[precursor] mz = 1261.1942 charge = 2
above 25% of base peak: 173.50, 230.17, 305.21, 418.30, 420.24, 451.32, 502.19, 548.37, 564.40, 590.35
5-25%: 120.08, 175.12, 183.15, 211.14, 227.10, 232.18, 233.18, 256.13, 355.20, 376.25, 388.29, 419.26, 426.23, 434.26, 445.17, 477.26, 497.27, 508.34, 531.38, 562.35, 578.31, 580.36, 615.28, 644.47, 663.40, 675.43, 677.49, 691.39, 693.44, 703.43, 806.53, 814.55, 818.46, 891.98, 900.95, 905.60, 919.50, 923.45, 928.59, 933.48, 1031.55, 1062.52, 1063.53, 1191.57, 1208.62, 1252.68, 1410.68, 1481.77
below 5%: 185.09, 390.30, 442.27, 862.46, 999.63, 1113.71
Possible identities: {"(+304.21)-DGLLDDEEFALANHLIK(+304.21)": "confident, 99%"}
Mods: a TMTpro tag on the N-terminus and a TMTpro tag on K17 | Precursor mass error: +0.7 ppm | Share of listed intensity explained: 43% | Bond coverage: 14 of 16 | Precursor neutral mass: 2520.374 Da | Residues whose order the peaks leave open: F9-L11
Matched peaks: 451.32 y_1, 564.40 y_2, 677.49 y_3, 814.55 y_4, 928.59 y_5, 999.63 y_6, 420.24 b_1, 477.26 b_2, 590.35 b_3, 703.43 b_4, 818.46 b_5, 933.48 b_6, 1062.52 b_7, 1191.57 b_8, 562.35 a_3, 675.43 a_4, 1252.68 p-17^2, 120.08 F immonium, 305.21 tag ion

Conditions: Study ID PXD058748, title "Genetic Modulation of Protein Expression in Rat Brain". Source species: Rattus norvegicus. Sample conditions: material: whole brain. Enzyme: trypsin. Acquisition: HCD on Orbitrap Fusion.